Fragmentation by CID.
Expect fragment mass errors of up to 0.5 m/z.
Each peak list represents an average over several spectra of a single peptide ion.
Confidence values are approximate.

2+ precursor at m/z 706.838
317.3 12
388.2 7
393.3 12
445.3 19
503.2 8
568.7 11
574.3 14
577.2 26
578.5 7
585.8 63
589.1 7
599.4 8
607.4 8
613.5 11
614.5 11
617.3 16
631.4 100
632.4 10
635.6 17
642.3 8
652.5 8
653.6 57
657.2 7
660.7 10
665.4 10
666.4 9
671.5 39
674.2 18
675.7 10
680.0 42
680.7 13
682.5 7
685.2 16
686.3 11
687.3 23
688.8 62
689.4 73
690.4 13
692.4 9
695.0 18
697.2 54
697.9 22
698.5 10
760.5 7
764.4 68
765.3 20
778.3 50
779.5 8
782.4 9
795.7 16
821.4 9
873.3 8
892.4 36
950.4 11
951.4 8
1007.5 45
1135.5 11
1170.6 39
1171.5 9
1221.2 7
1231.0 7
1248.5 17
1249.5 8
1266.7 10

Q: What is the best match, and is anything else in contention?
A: EIYDNFGEQGLK, firm

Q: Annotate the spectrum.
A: 317.3 is y3; 388.2 is b3-H2O; 445.3 is y4; 503.2 is b4-H2O; 574.3 is y5; 585.8 is y10²⁺; 607.4 is a5; 617.3 is b5-H2O; 631.4 is y6; 632.4 is y6 isotope; 642.3 is y11²⁺; 697.9 is p-H2O²⁺; 760.5 is y7-H2O; 764.4 is b6-H2O; 778.3 is y7; 782.4 is b6; 821.4 is b7-H2O; 892.4 is y8; 950.4 is b8-H2O; 1007.5 is y9; 1135.5 is b10-H2O; 1170.6 is y10; 1171.5 is y10 isotope; 1248.5 is b11-H2O; 1249.5 is b11-H2O isotope; 1266.7 is b11 or y11-NH3

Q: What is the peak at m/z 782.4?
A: Peak at m/z 782.4, assigned b6: the first 6 residues (EIYDNF), charge 1+.

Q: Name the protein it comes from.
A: Uncharacterized J domain-containing protein C63.03 (SPCC63.03, Q9Y7T0), residues 69 to 80.

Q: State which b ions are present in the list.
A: b6.